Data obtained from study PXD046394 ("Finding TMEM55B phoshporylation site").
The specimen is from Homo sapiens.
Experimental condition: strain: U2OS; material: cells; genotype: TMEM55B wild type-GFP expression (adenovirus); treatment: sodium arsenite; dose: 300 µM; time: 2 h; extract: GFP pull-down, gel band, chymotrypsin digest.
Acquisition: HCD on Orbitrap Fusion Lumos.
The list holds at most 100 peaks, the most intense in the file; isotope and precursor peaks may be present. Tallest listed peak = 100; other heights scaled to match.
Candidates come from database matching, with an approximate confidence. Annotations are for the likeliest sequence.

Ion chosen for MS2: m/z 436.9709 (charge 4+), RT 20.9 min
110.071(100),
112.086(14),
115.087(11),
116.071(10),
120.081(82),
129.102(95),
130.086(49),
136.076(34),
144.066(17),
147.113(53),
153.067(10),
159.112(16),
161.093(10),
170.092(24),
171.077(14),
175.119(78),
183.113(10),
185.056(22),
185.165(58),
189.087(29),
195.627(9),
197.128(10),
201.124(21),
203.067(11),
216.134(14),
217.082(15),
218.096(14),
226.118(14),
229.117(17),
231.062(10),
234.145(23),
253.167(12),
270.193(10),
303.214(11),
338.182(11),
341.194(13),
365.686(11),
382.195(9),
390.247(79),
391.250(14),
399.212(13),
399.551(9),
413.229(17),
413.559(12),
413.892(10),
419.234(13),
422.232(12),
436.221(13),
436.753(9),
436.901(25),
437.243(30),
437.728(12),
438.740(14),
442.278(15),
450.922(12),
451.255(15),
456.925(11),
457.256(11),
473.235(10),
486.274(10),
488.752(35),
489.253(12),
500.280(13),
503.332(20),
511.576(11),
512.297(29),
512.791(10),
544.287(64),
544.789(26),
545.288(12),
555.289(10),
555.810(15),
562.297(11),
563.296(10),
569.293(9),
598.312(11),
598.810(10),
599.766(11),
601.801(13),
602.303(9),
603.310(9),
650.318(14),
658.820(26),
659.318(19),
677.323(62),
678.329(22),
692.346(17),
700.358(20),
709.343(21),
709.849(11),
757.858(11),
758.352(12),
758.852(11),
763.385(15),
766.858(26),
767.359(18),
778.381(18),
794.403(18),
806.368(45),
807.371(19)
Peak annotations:
y1: 147.113
y2: 234.145
y5: 569.293
y7: 794.403
y9^2: 544.287
y10^2: 601.801
y11^2: 658.820
y12^2: 709.343
y12^3: 473.235
y13^2: 766.858
y13^3: 511.576
y1-H2O: 129.102
y1-NH3: 130.086
y2-H2O: 216.134
y13-H2O^2: 757.858
y13-NH3^2: 758.352
a2: 185.165
imm H: 110.071
imm R-NH3: 112.086
imm F: 120.081
y9^2+i: 544.789
y9^2+2i: 545.288
y10^2+i: 602.303
y11^2+i: 659.318
y12^2+i: 709.849
y13-NH3^2+i: 758.852
y13^2+i: 767.359
Proposed peptide: VIDTNDHRPQFSTSK, probability 0.99
Theoretical neutral mass: 1743.8540 Da
Explained intensity: 39%
Protein: Protocadherin Fat 1 (FAT1, Q14517)
Position in protein: 1446-1460
Taxon: Homo sapiens
Observed mass: 1743.854 Da
Order not shown by the fragments: V1-I2, H7-R8, P9-Q10, F11-T13
Probable second peptide in the scan: IRYEDEISKR (3+), giving y1 175.119, b2 270.193, y2 303.214, y3 390.247, y4 503.332, b4 562.297, b5 677.323, b6 806.368